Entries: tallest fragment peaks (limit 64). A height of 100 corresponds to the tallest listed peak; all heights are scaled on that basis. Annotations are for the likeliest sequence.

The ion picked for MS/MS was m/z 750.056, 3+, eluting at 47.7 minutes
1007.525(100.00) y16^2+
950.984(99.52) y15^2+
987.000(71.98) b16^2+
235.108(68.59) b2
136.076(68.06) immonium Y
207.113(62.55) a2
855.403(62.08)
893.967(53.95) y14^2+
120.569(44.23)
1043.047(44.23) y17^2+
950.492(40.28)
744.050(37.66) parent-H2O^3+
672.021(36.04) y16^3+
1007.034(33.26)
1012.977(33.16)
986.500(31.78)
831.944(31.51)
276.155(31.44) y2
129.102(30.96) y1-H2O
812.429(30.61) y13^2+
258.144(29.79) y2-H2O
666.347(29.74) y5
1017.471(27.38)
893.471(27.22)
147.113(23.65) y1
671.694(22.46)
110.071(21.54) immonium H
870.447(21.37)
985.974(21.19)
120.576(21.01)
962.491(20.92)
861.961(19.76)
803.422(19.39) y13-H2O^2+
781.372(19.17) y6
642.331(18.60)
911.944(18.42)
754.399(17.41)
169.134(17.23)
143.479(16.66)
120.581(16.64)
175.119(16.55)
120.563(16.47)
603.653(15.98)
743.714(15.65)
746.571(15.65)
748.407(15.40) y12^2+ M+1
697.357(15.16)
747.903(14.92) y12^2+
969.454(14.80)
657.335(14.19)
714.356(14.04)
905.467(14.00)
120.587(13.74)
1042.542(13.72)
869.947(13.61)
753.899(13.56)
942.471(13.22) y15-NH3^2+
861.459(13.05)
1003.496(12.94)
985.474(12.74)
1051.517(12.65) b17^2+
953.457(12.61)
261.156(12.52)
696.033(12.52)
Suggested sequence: YALNYQ[Deamidated]RPPLHIDKFDEK
Certainty: fair, 80%
Other possibilities: YALN[Deamidated]YQRPPLHIDKFDEK - speculative, 10%
The doubt is over which residue is modified.
Protein: Mitotic chromosome and X-chromosome-associated protein mix-1 (mix-1, Q09591); Position in protein: 507-524; Species: Caenorhabditis elegans; Measured neutral mass: 2247.146 Da

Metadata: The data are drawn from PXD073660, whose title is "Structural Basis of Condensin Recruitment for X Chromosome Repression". The analysed material came from Caenorhabditis elegans. The sample: treatment: BS3 cross-linking; dose: 0.5 mM BS3; extract: in-gel trypsin digest of cross-linked bands. The peptides come from proteins digested with trypsin. Acquisition was done on Orbitrap Ascend.